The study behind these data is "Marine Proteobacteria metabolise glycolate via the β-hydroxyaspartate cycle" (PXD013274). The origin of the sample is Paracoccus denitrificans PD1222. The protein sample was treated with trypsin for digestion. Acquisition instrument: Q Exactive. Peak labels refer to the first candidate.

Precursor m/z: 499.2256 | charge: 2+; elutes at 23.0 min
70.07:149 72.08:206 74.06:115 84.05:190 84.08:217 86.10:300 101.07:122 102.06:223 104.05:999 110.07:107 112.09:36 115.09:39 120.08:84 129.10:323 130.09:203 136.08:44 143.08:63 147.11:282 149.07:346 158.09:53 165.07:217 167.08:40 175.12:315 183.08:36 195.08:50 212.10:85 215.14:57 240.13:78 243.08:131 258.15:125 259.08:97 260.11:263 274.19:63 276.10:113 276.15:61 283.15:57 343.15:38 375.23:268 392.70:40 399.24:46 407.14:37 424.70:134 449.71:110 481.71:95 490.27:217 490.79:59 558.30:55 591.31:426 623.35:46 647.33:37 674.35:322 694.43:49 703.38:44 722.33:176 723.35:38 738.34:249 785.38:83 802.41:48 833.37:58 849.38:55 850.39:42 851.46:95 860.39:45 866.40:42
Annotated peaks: y1 (175.12); y2 (274.19); y3 (375.23); y5 (591.31); y6 (738.34); y7 (866.40); b2 (260.11); b3 (407.14); y1-NH3 (158.09); y6-CH4SO (674.35); y7-CH4SO (802.41); y7-NH3 (849.38); y7-H2O^2+ (424.70); b2-NH3 (243.08); b3-CH4SO (343.15); imm V (72.08); imm T (74.06); imm Q-NH3 (84.05); imm Q (101.07); imm M (104.05); imm R-NH3 (112.09)
ID: MQM(ox)TDTVR
Confidence: high, 99%
Next best: nothing close
Modified residues: oxidation on M3
Chemical formula: C38H68N12O15S2
Monoisotopic mass: 996.4369 Da
Bond coverage: 6 of 7
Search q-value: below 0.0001
Source protein: fructose-bisphosphate aldolase (Pden_1920, A1B3C0)
Protein positions: 1-8
Species: Paracoccus denitrificans
Measured neutral mass: 996.437 Da
Residues the ladder does not order: T4-D5